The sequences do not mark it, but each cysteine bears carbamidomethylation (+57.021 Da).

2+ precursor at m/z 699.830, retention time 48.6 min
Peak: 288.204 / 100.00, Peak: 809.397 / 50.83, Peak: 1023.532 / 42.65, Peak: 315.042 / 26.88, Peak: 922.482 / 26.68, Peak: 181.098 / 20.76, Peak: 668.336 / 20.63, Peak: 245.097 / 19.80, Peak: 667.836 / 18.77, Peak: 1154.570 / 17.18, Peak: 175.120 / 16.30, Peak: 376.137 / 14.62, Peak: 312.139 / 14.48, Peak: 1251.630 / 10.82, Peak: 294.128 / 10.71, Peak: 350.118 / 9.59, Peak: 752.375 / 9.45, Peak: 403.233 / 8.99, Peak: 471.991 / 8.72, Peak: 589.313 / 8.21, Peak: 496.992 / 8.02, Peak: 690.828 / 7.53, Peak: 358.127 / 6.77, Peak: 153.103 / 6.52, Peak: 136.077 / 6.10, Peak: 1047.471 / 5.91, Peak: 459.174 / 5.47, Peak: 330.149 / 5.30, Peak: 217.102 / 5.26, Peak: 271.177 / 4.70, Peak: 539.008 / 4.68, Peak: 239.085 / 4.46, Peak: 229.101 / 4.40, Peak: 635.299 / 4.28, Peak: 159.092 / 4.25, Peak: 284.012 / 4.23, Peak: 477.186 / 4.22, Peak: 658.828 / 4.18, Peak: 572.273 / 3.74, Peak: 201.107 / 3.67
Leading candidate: M[+15.9949]PMTLGYWDIR
Probability correct: 90%
Also possible: n/a
Modifications: oxidation on M1
Formula: C63H95N15O17S2
Theoretical neutral mass: 1397.6472 Da
Backbone bonds with an ion: 10 of 10
Protein: Glutathione S-transferase Mu 5 (GSTM5, P46439)
Protein positions: 1-11
Interpreted peaks: 288.20 -> y2, 809.40 -> y6, 1023.53 -> y8, 922.48 -> y7, 181.10 -> b2-CH4SO, 668.34 -> parent-CH4SO²⁺ M+1, 245.10 -> b2, 667.84 -> parent-CH4SO²⁺, 1154.57 -> y9, 175.12 -> y1, 376.14 -> b3, 312.14 -> b3-CH4SO, 1251.63 -> y10, 752.38 -> y5, 403.23 -> y3, 589.31 -> y4, 690.83 -> parent-H2O²⁺, 358.13 -> b3-H2O, 136.08 -> immonium Y, 1047.47 -> b9-CH4SO, 459.17 -> b4-H2O, 330.15 -> PMT internal, 217.10 -> a2, 271.18 -> y2-NH3, 229.10 -> PM internal, 159.09 -> immonium W, 477.19 -> b4, 201.11 -> PM-CO internal

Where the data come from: The sample was prepared from Homo sapiens. Proteolysis: trypsin. The technique used to fragment the peptides was HCD.